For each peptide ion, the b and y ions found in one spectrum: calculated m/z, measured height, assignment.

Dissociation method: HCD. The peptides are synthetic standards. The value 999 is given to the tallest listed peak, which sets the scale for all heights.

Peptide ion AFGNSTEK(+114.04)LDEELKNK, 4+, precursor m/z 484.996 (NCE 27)
147.113=150 [y1]
219.113=310 [b2]
251.671=50 [y4^2+]
261.156=190 [y2]
276.134=50 [b3]
380.714=100 [y6^2+]
389.251=130 [y3]
438.227=160 [y7^2+]
453.909=90 [y10^3+]
494.769=250 [y8^2+]
502.335=110 [y4]
516.602=140 [y12^3+]
554.616=160 [y13^3+]
573.623=849 [y14^3+]
615.838=380 [y9^2+]
622.646=589 [y15^3+]
631.377=120 [y5]
680.359=350 [y10^2+]
730.883=509 [y11^2+]
760.420=170 [y6]
774.399=999 [y12^2+]
831.421=270 [y13^2+]
859.931=360 [y14^2+]
875.447=200 [y7]
988.531=80 [y8]

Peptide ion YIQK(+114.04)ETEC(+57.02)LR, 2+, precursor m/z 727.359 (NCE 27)
175.119=160 [y1]
277.155=290 [b2]
288.203=80 [y2]
405.213=290 [b3]
448.234=230 [y3]
525.256=80 [y7^2+]
577.276=210 [y4]
589.285=999 [y8^2+]
645.827=280 [y9^2+]
647.351=180 [b4]
678.324=579 [y5]
776.394=130 [b5]
807.367=889 [y6]
877.441=50 [b6]
1006.484=70 [b7]
1049.504=939 [y7]
1166.515=30 [b8]
1177.563=779 [y8]
1279.599=60 [b9]

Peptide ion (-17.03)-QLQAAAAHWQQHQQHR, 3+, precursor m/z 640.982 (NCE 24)
175.119=110 [y1]
225.123=90 [b2]
312.178=30 [y2]
353.182=769 [b3]
424.219=529 [b4]
440.236=50 [y3]
481.239=30 [y7^2+]
495.256=270 [b5]
566.293=300 [b6]
568.295=90 [y4]
574.279=190 [y8^2+]
637.330=30 [b7]
642.808=380 [y9^2+]
677.326=60 [b12^2+]
678.327=519 [y10^2+]
705.354=90 [y5]
713.845=999 [y11^2+]
741.355=50 [b13^2+]
749.364=939 [y12^2+]
774.389=40 [b8]
784.883=919 [y13^2+]
805.385=20 [b14^2+]
833.413=30 [y6]
848.912=70 [y14^2+]
873.914=60 [b15^2+]
961.471=30 [y7]
1088.527=20 [b10]
1147.550=30 [y8]
1216.586=20 [b11]